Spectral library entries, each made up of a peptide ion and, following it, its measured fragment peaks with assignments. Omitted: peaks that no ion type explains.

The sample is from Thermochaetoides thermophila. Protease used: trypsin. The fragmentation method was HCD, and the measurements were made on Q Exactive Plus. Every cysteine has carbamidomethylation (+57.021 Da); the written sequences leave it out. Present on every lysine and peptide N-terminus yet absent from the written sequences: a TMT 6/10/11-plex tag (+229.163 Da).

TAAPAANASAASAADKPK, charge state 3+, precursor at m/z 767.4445
230.17 524 tag ion
331.22 189 b1+
376.27 162 y1+
402.25 326 b2+
415.80 999 y3++
445.30 136 a3+
473.29 723 b3+
473.33 540 y2+
623.38 159 y8++
641.38 351 b5+
702.41 145 y10++
712.42 375 b6+
761.44 214 precursor-H2O+++
761.77 376 precursor-NH3+++
826.46 177 b7+
830.58 307 y3+
897.50 139 b8+
945.61 155 y4+
985.55 206 y17++
1016.65 219 y5+
1055.57 145 b10+
1087.69 187 y6+
1174.72 293 y7+
1245.76 224 y8+
1470.73 378 b15+
Assignment confidence: firm

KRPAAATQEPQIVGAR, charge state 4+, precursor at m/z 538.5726
175.12 130 y1+
226.12 194 int PQ
230.17 97 tag ion
303.18 244 y3+
362.21 114 y7-NH3++
370.72 271 y7++
402.24 484 y4+
428.27 263 b8+++
471.28 355 b9+++
515.33 583 y5+
527.35 100 b6++
568.87 150 b7-H2O++
577.87 280 b7++
626.36 203 y6-NH3+
641.90 641 b8++
643.39 286 y6+
697.91 133 b9-NH3++
706.42 999 b9++
740.44 728 y7+
818.98 257 b11++
Assignment confidence: firm

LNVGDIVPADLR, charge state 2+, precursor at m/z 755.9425
175.12 146 y1+
230.17 437 tag ion
284.12 76 int PAD
288.20 999 y2+
315.26 79 a1+
343.25 140 b1+
457.30 144 b2+
528.37 70 a3+
554.29 71 y5-NH3+
556.36 88 b3+
571.32 114 y5+
728.42 338 b5+
747.43 77 precursor-NH3++
783.47 186 y7+
841.50 246 b6+
940.56 386 b7+
1168.63 150 y11+
1223.68 428 b10+
Assignment confidence: firm